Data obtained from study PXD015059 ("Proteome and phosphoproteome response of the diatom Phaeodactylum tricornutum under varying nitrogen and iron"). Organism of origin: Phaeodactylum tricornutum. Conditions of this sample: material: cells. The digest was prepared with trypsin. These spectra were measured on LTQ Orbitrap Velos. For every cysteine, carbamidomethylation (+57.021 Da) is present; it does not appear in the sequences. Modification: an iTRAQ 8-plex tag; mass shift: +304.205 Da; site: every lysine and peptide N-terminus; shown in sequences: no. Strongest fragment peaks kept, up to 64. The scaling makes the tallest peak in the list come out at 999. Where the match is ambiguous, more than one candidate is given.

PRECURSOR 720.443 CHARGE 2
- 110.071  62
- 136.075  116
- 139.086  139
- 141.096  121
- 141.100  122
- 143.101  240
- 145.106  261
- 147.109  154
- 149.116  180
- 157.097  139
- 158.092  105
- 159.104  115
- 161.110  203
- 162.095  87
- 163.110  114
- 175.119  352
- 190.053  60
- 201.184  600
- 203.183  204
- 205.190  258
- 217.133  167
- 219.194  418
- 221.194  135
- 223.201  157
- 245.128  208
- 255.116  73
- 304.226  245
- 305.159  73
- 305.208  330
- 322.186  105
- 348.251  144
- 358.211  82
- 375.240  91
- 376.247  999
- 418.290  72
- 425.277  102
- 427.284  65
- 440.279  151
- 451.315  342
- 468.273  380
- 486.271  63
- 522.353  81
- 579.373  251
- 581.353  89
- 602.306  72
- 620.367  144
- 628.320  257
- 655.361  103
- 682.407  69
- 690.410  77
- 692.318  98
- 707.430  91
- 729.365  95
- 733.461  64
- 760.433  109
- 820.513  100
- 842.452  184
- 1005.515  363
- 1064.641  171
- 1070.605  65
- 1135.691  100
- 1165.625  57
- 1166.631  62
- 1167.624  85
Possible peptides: {"APFLQGAK": "near certain"}
Mods: only the fixed ones
Elemental formula: C53[13C]14H110N16[15N]2O16
Cleavages seen: 6 of 7
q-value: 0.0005
Measured neutral mass: 1438.871 Da
Order taken from the database: P2-F3
Peak labels: 451.315 [y1+] | 522.353 [y2+] | 579.373 [y3+] | 707.430 [y4+] | 820.513 [y5+] | 1064.641 [y7+] | 376.247 [b1+] | 620.367 [b3+] | 690.410 [y4-NH3+] | 348.251 [a1+] | 358.211 [int. PFL] | 486.271 [int. PFLQ] | 305.208 [whole tag]